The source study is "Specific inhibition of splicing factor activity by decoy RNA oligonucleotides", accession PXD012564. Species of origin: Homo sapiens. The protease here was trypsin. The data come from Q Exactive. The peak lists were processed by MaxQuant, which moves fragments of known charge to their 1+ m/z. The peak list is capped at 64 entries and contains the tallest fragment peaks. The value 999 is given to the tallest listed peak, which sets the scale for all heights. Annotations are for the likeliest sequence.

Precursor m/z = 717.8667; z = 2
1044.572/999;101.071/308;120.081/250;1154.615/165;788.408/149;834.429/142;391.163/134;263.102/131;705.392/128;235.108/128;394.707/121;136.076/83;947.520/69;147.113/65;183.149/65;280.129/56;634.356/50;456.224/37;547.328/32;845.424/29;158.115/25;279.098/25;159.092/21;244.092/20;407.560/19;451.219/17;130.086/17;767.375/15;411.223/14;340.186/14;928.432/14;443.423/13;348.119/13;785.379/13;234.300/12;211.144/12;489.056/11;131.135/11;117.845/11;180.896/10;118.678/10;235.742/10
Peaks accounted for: {"101.071": "Imm-Q", "120.081": "Imm-F", "130.086": "y_1-NH3", "147.113": "y_1", "159.092": "Imm-W", "183.149": "int(PL-CO)", "211.144": "int(PL)", "235.108": "a_2", "244.092": "int(DQ)", "263.102": "b_2", "340.186": "int(PLE)", "391.163": "b_3", "411.223": "int(PLEA)", "547.328": "y_4", "634.356": "y_5", "705.392": "y_6", "834.429": "y_7", "947.520": "y_8", "1044.572": "y_9", "1154.615": "y_10-H2O"}
Candidate: FDQPLEASTWLK (secure)
Chemical formula: C67H99N15O20
Bonds covered: 8 of 11
Species: Homo sapiens